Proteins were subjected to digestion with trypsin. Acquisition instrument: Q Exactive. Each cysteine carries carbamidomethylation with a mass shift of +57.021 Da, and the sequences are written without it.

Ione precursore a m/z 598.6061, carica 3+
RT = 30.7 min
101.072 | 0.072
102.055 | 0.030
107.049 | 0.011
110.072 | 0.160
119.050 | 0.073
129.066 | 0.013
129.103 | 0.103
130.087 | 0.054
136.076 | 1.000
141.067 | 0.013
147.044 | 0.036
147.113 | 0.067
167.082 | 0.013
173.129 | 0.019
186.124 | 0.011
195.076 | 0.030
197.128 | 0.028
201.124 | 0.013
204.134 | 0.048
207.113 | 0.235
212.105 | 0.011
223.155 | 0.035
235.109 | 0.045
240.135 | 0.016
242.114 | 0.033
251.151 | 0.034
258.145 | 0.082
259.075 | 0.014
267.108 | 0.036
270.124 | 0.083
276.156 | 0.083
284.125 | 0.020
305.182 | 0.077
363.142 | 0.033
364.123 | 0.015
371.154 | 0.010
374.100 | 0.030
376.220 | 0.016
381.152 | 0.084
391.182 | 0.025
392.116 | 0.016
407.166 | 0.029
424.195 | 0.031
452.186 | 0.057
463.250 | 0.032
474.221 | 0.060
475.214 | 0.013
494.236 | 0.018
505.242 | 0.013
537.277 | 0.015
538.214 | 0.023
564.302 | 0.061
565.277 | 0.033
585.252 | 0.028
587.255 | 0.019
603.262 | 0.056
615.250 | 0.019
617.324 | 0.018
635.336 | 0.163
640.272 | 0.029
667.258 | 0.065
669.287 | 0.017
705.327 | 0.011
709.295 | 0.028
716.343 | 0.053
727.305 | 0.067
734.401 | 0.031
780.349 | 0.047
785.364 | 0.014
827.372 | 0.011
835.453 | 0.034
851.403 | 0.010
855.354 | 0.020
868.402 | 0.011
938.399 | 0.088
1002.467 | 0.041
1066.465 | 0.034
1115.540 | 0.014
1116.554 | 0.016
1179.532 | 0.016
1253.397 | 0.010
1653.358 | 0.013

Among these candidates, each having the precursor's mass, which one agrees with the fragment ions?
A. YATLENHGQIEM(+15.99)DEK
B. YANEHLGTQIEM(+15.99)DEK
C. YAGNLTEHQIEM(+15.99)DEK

B

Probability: 99%
What each peak is: 136.076 = Y immonium, 207.113 = a2, 110.072 = H immonium, 129.103 = y1-18, 381.152 = NEH internal, 276.156 = y2, 258.145 = y2-18, 101.072 = Q immonium, 147.113 = y1, 667.258 = y5, 474.221 = y4-64, 452.186 = ANEH internal, 603.262 = y5-64, 130.087 = y1-17, 716.343 = y6-64, 780.349 = y6, 235.109 = b2, 1002.467 = y9-64, 267.108 = EH internal, 223.155 = HL-28 internal, 251.151 = HL internal, 1066.465 = y9, 363.142 = NEH-18 internal, 102.055 = E immonium, 391.182 = y3, 538.214 = y4, 587.255 = a5, 615.250 = b5, 494.236 = NEHL internal, 785.364 = b7, 868.402 = b8-18